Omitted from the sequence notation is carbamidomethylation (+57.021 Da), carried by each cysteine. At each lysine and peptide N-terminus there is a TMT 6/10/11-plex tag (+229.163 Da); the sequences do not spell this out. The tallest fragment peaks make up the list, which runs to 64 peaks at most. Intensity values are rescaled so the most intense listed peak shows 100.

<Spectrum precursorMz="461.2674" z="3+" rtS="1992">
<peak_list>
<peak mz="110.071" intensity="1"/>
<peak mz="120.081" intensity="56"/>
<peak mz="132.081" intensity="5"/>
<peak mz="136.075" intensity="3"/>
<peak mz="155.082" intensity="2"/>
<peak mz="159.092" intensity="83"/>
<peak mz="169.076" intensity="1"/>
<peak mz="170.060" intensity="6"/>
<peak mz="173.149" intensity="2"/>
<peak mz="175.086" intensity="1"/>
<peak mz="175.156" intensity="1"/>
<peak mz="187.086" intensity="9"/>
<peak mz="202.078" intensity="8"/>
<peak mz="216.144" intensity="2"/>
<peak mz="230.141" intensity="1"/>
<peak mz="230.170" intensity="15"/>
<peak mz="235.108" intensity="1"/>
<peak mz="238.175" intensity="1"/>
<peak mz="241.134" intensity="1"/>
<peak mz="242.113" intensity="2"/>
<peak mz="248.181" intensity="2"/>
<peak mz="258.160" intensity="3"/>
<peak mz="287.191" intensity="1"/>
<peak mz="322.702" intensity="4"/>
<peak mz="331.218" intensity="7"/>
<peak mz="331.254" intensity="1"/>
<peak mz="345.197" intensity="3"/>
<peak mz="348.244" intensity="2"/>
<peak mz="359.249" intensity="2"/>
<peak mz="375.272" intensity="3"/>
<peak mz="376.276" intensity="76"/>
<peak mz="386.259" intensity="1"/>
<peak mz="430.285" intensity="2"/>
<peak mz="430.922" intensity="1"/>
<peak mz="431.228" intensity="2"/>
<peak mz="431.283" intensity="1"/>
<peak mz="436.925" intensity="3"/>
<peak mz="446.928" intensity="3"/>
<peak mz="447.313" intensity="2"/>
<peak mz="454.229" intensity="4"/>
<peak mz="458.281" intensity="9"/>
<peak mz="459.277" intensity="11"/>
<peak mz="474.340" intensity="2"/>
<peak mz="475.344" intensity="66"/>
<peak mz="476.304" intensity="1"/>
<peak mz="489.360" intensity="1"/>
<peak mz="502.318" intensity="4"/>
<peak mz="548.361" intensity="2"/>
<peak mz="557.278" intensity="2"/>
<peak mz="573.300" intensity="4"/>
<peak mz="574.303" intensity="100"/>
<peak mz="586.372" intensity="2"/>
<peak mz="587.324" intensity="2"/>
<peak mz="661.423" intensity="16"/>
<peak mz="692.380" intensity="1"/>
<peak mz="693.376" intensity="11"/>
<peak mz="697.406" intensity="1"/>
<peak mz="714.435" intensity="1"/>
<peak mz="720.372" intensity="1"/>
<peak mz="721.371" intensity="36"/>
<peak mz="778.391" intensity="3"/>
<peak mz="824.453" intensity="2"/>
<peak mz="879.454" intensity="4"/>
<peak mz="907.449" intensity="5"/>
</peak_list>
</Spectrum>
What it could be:
* TQDFWVK (confident, 99%)
Modified residues: only the fixed ones
Formula: C60[13C]8H102N12[15N]2O16
Monoisotopic mass: 1380.7807 Da
Cleavages seen: 6 of 6
Neutral mass: 1380.780 Da
Peak assignments: 120.081 [imm(F)], 159.092 [imm(W)], 230.170 [tag ion], 238.175 [y_2++], 322.702 [y_3-NH3++], 331.218 [b_1], 359.249 [y_1-NH3], 376.276 [y_1], 431.283 [a_2], 459.277 [b_2], 475.344 [y_2], 557.278 [b_3-NH3], 574.303 [b_3], 661.423 [y_3], 693.376 [a_4], 721.371 [b_4], 879.454 [a_5], 907.449 [b_5]

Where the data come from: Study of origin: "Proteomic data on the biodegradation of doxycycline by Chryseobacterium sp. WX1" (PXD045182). Organism of origin: Chryseobacterium sp. P567. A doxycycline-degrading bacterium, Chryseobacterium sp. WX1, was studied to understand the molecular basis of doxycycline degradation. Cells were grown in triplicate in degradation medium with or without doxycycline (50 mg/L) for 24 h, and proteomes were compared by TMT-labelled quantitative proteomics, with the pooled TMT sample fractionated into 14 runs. Conditions of this sample: strain: WX1; material: cells; time: 24 h; medium: doxycycline degradation medium. Peptides were generated by digestion with trypsin. Instrument = Orbitrap Exploris 480; fragmentation = HCD.